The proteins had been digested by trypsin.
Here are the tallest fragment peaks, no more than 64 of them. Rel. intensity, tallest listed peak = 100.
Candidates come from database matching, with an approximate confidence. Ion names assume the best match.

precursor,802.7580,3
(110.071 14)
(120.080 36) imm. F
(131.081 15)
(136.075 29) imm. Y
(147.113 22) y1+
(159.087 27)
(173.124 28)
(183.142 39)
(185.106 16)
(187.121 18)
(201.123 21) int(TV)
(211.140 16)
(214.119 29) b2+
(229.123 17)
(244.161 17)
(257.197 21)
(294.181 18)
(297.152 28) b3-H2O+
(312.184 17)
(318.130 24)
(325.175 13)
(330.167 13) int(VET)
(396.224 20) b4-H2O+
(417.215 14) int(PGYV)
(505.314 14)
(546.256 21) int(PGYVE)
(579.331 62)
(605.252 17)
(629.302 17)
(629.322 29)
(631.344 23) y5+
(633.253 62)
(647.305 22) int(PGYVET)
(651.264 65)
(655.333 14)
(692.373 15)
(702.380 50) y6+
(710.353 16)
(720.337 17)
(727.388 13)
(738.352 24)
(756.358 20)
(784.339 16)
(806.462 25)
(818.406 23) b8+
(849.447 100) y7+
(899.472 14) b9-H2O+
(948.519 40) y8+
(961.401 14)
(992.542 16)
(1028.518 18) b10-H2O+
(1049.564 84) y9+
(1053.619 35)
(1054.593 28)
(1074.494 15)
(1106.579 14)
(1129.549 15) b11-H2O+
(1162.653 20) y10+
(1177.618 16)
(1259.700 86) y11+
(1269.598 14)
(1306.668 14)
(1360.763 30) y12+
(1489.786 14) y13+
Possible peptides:
1. VNTVSPGYVETPITVFANQELK (near certain, 99%)
Molecular formula: C109H172N26O35 | Theoretical neutral mass: 2405.2478 Da | Error: +1.8 ppm | Measured neutral mass: 2405.252 Da | Residues whose order the peaks leave open: V1-N2, T3-Y8, N18-L21